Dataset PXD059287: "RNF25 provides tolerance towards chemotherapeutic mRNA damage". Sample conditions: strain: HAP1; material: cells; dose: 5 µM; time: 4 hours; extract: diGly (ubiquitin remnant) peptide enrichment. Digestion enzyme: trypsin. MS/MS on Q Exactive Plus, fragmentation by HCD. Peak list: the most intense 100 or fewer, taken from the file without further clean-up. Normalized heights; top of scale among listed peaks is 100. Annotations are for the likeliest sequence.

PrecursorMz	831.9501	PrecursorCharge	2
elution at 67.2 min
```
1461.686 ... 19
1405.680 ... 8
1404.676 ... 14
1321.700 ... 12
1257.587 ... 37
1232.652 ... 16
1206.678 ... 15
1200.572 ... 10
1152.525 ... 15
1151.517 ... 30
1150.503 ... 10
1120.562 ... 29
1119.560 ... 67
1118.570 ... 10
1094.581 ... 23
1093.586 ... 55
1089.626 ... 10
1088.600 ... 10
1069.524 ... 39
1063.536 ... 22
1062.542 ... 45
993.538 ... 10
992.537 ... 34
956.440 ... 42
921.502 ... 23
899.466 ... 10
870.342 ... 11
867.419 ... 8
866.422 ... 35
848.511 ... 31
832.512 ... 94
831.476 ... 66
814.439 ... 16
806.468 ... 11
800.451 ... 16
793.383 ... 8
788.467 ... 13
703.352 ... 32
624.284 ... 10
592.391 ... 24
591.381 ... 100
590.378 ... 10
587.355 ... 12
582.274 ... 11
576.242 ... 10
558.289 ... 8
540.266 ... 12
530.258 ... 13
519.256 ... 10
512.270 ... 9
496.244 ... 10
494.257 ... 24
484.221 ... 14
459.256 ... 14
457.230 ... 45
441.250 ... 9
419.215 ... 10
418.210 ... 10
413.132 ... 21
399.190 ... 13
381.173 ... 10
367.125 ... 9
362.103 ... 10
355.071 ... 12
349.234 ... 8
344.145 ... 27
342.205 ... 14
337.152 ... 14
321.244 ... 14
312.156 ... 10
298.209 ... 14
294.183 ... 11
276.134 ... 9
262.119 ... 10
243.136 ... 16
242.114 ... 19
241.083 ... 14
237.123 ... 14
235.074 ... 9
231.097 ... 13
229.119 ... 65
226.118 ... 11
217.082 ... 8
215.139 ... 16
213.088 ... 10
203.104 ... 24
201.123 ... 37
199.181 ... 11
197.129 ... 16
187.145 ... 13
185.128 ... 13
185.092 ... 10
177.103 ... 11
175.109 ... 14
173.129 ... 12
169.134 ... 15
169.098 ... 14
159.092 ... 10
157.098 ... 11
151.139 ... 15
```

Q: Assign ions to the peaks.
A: 151.139 y(1); 298.209 y(2); 591.381 y(5); 806.468 y(7); 921.502 y(8); 992.537 y(9); 1093.586 y(10); 1206.678 y(11); 1321.700 y(12); 229.119 b(2); 342.205 b(3); 457.230 b(4); 788.467 y(7)-H2O; 201.123 a(2); 294.183 internal-PPV; 344.145 internal-DLD; 441.250 internal-PPVF; 993.538 y(9) M+1; 1094.581 y(10) M+1

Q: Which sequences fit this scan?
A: LDLDLTADSQPPVFK(+4)
Confidence: 99%

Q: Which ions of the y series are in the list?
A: y1, y2, y5, y7, y8, y9, y10, y11 and y12.

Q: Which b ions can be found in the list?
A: b2, b3 and b4.

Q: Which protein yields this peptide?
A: Transcription intermediary factor 1-beta (TRIM28, Q13263), residues 493 to 507.